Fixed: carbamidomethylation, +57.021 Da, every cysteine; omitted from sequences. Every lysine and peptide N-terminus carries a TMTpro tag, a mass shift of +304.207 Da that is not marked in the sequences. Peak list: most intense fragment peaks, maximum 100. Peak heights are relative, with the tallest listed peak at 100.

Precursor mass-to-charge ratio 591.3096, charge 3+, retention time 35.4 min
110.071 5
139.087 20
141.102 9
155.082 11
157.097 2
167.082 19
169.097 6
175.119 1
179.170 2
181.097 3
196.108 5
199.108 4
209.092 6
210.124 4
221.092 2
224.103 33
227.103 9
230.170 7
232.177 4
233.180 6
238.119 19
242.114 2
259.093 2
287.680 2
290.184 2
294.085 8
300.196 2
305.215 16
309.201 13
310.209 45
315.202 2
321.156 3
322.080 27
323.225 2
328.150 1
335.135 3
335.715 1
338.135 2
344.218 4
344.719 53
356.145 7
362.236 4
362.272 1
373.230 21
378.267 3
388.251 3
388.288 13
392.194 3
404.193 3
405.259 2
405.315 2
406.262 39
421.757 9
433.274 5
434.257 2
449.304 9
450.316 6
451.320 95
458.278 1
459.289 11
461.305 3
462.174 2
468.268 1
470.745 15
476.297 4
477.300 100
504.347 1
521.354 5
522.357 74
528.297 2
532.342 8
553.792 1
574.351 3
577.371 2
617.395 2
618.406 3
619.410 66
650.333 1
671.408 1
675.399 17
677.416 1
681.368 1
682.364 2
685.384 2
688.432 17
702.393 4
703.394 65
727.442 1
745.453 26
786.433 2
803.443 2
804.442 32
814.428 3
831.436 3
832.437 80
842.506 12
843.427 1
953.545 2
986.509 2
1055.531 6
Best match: TAPEEPGS[Phospho]PAK
Confidence in the match: secure, 99%
Competing matches: none found
Mods: phosphorylation on S8
Elemental formula: C62[13C]14H125N14[15N]4O27P
Precursor error: +1.1 ppm
Bond coverage: 10 of 10
Termini: one end was not made by the enzyme
Peaks accounted for:
451.320 y1+
522.357 y2+
619.410 y3+
310.209 y3++
843.427 y5+
470.745 y6++
406.262 b1+
477.300 b2+
574.351 b3+
703.394 b4+
832.437 b5+
986.509 b7+
504.347 y2-H2O+
688.432 y4-H3PO4+
344.719 y4-H3PO4++
745.453 y5-H3PO4+
373.230 y5-H3PO4++
842.506 y6-H3PO4+
421.757 y6-H3PO4++
459.289 b2-H2O+
685.384 b4-H2O+
814.428 b5-H2O+
1055.531 b8-H3PO4+
378.267 a1+
449.304 a2+
675.399 a4+
804.442 a5+
141.102 internal-AP-CO
155.082 internal-PG
169.097 internal-AP
199.108 internal-PE-CO
209.092 internal-PE-H2O
227.103 internal-PE
259.093 internal-EE
322.080 internal-PGS[Phospho]
338.135 internal-PEE-H2O
356.145 internal-PEE
305.215 cleaved tag

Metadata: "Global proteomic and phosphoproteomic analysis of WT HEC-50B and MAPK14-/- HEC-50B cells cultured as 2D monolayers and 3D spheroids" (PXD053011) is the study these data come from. The sample originates from Homo sapiens. Conditions of this sample: strain: HEC-50B; material: cells; time: 12 days culture; extract: phosphopeptides (Fe-NTA enrichment); mixed conditions: wild type and MAPK14 knockout, 2D monolayer and 3D spheroid; fraction: 2. The digestion used trypsin. Fragment spectra were generated by HCD and measured on Orbitrap Exploris 480.